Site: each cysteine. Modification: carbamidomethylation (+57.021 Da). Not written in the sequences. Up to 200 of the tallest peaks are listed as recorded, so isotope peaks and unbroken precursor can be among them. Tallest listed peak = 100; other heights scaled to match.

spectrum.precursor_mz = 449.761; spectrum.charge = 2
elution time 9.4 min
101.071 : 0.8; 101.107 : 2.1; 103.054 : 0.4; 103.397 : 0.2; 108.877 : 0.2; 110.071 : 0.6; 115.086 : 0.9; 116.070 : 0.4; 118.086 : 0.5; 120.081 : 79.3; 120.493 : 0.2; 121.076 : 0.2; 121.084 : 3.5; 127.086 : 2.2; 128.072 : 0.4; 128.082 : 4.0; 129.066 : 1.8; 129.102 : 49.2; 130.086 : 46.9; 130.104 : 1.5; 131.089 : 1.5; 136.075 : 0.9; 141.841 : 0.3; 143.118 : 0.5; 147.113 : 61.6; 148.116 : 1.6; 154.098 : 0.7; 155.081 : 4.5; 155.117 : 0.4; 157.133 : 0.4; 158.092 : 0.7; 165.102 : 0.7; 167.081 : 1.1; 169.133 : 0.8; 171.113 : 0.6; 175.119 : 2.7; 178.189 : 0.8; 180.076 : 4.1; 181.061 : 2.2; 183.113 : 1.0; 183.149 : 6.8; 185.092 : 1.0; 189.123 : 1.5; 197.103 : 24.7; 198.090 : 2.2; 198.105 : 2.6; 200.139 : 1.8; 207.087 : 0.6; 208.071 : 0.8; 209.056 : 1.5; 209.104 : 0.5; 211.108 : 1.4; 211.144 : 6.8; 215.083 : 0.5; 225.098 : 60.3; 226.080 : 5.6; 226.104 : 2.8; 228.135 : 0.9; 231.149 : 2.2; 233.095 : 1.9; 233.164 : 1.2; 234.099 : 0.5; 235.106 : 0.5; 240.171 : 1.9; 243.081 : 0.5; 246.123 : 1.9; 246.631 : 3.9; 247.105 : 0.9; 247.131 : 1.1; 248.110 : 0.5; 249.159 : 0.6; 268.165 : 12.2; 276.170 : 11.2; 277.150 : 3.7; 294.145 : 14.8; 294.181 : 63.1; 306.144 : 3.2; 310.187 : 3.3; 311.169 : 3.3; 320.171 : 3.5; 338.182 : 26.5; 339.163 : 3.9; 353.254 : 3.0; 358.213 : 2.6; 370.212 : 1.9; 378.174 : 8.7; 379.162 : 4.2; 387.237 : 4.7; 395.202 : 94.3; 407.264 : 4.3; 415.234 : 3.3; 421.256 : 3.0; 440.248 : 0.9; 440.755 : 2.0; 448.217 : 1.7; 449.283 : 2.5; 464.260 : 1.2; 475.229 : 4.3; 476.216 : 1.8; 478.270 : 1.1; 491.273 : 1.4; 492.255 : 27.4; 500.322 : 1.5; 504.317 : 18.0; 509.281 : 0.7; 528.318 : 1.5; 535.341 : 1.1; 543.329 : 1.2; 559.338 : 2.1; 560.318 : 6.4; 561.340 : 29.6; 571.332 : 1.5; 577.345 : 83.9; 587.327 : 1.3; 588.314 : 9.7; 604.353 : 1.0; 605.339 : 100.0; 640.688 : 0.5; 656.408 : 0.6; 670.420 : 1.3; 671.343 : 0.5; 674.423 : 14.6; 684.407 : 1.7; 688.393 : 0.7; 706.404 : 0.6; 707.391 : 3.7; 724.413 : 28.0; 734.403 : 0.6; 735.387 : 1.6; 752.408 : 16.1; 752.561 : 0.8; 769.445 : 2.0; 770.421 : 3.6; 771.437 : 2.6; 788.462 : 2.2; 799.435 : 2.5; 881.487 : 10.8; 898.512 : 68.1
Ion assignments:
147.113: y1
294.181: y2
407.264: y3
504.317: y4
209.104: b2
395.202: b4
492.255: b5
246.631: b5²⁺
605.339: b6
752.408: b7
129.102: y1-H2O
130.086: y1-NH3
276.170: y2-H2O
277.150: y2-NH3
587.327: b6-H2O
734.403: b7-H2O
464.260: a5
577.345: a6
724.413: a7
440.755: p-H2O²⁺
898.512: p
167.081: int SP-H2O
183.149: int PL-CO
185.092: int SP
211.144: int PL
358.213: int PLF
101.107: imm. K
110.071: imm. H
120.081: imm. F
121.084: imm. F+i
130.104: y1-H2O+i
131.089: y1-NH3+i
148.116: y1+i
247.131: b5²⁺+i
Rank 1: AHVSPLFK, probable, 90%
PTMs: none
Molecular formula: C43H67N11O10
Intensity explained: 68%
Observed mass: 897.507 Da
Order not shown by the fragments: A1-H2, V3-S4

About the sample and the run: The digestion used trypsin. Instrument: Orbitrap Fusion Lumos.